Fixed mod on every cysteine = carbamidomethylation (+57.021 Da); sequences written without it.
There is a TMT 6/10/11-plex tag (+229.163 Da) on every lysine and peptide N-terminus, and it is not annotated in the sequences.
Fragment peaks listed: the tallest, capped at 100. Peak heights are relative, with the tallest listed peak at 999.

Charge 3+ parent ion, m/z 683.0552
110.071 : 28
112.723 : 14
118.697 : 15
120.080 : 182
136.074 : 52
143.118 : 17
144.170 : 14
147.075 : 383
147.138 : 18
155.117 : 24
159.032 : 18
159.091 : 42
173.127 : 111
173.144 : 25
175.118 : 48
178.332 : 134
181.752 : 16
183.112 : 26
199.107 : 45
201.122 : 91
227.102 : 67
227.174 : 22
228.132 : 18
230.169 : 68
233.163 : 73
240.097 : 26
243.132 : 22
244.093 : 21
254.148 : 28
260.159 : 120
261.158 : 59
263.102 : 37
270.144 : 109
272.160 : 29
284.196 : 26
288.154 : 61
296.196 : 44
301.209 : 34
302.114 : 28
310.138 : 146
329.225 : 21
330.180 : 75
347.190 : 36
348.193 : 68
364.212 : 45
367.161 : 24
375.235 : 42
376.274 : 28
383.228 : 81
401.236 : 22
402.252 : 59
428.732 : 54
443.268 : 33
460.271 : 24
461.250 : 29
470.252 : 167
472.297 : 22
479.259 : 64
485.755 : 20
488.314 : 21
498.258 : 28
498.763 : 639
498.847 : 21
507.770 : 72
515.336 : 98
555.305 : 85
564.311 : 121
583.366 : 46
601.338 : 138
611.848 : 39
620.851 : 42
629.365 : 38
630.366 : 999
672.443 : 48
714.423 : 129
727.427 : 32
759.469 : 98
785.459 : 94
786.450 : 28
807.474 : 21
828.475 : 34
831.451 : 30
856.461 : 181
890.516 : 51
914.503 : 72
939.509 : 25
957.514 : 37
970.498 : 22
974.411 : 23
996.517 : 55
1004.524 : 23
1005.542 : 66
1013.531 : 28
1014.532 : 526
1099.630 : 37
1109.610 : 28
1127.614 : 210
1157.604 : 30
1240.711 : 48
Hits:
1) ATLDPETGLLFLSLSLQ, 99%
Chemical formula: C91[13C]4H156N19[15N]O29
Monoisotopic mass: 2046.1452 Da
Precursor error: -0.7 ppm
Explained intensity: 54%
Backbone bonds with an ion: 14 of 16
Species: Homo sapiens
Annotated peaks: 630.366 is b4, 1014.532 is b8, 147.075 is y1, 1127.614 is b9, 120.080 is Imm-F, 856.461 is b6, 260.159 is y2, 173.127 is int LS-CO, 270.144 is int SLS-H2O, 515.336 is b3, 201.122 is int LS, 330.180 is int FLS-H2O, 233.163 is int LF-CO, 348.193 is int FLS, 230.169 is tag ion, 227.102 is int PE, 288.154 is int SLS, 261.158 is int LF, 402.252 is b2, 996.517 is b8-H2O, 1240.711 is b10, 199.107 is int PE-CO, 957.514 is b7, 347.190 is y3, 301.209 is b1, 727.427 is b5, 272.160 is int TGL, 1109.610 is b9-H2O, 254.148 is int TGL-H2O, 498.258 is int PETGL, 183.112 is int LS-H2O, 284.196 is int GLL, 939.509 is b7-H2O, 460.271 is y4, 243.132 is y2-NH3, 227.174 is int LL, 401.236 is int LSLS, 807.474 is y7
Likely also present: EIEIAEQDMSALISLR (3+), giving 175.118 is y1, 375.235 is y3, 472.297 is b2, 601.338 is b3, 672.443 is y6, 714.423 is b4, 759.469 is y7, 785.459 is b5, 890.516 is y8, 914.503 is b6, 1005.542 is y9

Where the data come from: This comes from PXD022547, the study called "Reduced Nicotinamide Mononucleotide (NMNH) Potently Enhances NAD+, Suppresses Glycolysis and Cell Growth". Species sampled: Homo sapiens. Sample details: material: cultured cells. Peptides were produced with trypsin as the protease. Data were collected with HCD fragmentation on Orbitrap Fusion Lumos.